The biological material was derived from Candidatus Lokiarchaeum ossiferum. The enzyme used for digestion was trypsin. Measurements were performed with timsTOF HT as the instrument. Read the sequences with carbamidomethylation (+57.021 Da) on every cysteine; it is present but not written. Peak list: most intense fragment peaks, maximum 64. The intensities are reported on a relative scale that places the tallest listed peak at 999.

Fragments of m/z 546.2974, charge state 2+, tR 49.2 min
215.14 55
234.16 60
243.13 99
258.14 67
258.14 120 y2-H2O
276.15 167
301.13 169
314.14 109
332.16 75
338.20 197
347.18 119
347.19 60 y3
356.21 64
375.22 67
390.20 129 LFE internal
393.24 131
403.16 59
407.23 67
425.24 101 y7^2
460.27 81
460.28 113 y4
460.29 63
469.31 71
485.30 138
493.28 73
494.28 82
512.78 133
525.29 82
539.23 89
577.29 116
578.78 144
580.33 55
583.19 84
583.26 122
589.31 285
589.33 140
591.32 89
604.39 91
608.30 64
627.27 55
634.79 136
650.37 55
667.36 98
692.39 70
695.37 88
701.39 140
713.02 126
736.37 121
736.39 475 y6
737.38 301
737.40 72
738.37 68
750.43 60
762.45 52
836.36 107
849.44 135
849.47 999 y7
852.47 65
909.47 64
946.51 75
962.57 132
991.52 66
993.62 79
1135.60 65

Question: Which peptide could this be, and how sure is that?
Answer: EILFELAEK
Probability correct: 99%

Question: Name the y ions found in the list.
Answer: y3, y4, y6 and y7.

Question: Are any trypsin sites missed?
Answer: No missed sites.

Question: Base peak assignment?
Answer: At m/z 849.47: y7, corresponding to the last 7 residues (LFELAEK), charge 1+.